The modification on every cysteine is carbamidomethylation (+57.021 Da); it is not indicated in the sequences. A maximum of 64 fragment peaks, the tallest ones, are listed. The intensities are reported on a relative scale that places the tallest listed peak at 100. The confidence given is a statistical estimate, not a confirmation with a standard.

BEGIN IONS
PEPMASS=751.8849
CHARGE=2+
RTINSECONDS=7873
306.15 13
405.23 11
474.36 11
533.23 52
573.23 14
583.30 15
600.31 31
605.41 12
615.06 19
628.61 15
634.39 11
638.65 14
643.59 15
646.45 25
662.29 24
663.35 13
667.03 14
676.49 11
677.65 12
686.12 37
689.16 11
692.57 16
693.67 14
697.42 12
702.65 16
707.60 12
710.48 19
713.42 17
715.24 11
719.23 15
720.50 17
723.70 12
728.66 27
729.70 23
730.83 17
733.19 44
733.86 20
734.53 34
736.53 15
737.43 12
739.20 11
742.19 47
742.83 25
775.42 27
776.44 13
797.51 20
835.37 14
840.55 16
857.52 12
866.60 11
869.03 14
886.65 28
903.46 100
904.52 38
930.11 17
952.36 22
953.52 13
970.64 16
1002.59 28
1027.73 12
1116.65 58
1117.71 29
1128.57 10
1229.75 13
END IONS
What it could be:
#1 DGTINVQELGAVMR | 99%
Modifications: none
Formula: C62H107N19O22S
Monoisotopic mass: 1501.7559 Da
Precursor error: -0.4 ppm
Explained intensity: 38%
Bond coverage: 9 of 13
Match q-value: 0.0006
Ion assignments: 306.15 -> y2 | 405.23 -> y3 | 533.23 -> y5 | 646.45 -> y6 | 775.42 -> y7 | 903.46 -> y8 | 1002.59 -> y9 | 1116.65 -> y10 | 1229.75 -> y11 | 600.31 -> b6 | 857.52 -> b8 | 970.64 -> b9 | 583.30 -> b6-NH3 | 742.83 -> precursor-H2O++ | 776.44 -> y7 isotope | 904.52 -> y8 isotope | 1117.71 -> y10 isotope

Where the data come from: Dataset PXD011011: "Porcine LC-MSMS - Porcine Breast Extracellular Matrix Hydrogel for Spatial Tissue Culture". This one is from Sus scrofa domesticus. The sample: material: decellularized breast fatty tissue extracellular matrix. Peptides were generated by digestion with trypsin. MS instrument: LTQ Orbitrap Elite. MS2 resolution: low (0.5 m/z tolerance).